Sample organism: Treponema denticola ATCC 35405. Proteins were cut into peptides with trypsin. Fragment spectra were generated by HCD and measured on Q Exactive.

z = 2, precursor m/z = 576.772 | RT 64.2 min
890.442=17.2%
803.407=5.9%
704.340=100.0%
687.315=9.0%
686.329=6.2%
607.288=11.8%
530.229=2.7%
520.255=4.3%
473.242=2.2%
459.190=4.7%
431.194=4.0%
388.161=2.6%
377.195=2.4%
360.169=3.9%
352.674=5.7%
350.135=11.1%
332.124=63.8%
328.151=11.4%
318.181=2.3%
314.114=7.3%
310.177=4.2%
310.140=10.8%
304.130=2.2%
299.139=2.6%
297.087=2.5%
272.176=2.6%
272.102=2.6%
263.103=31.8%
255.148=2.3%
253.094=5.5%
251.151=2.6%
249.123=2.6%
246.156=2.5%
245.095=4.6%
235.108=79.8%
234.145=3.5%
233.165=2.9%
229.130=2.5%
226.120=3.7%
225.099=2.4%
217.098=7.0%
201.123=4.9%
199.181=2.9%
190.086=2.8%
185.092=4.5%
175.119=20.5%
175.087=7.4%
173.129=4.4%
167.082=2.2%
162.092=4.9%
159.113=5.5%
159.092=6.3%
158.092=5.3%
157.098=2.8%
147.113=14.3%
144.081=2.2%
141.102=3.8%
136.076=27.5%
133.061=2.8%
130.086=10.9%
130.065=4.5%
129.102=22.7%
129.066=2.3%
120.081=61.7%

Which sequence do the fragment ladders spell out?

The uncharged mass of the precursor at m/z 576.772 (2+) is 1151.529 Da.

y-ion ladder, read starting at the C-terminus, from H2O plus a proton (19.018):
y1 175.119: +156.101 = R
y2 246.156: +71.037 = A
y3 377.195: +131.039 = M
y4 520.255: +143.060 = E(+14.02)
y5 607.288: +87.033 = S
y6 704.340: +97.052 = P
y7 803.407: +99.067 = V
y8 890.442: +87.035 = S
MH+ exceeds the last y ion by 262.09, corresponding to a gap, perhaps D + F, or M + M

b series, N-terminal end first, starting from the mass of a proton (1.007):
b2 263.103: +262.096 = a gap, perhaps D + F, or M + M
b3 350.135: +87.032 = S

Partial sequence: [262.096]SVPSE[Methyl]MAR.

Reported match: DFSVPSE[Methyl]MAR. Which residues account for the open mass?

262.096: DF, 262.095 by calculation
Peptide mass: 1151.528 Da (calculated).

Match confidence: 90%
Peak annotations: 120.081 = Imm-F, 157.098 = internal PS-CO, 158.092 = y1-NH3, 167.082 = internal PS-H2O, 175.119 = y1, 185.092 = internal PS, 229.130 = y2-NH3, 235.108 = a2, 245.095 = b2-H2O, 246.156 = y2, 263.103 = b2, 310.140 = internal PSE[Methyl]-H2O, 328.151 = internal PSE[Methyl], 332.124 = b3-H2O, 350.135 = b3, 352.674 = y6++, 360.169 = y3-NH3, 377.195 = y3, 431.194 = b4-H2O, 459.190 = internal PSE[Methyl]M, 520.255 = y4, 530.229 = internal PSE[Methyl]MA, 607.288 = y5, 686.329 = y6-H2O, 687.315 = y6-NH3, 704.340 = y6, 803.407 = y7, 890.442 = y8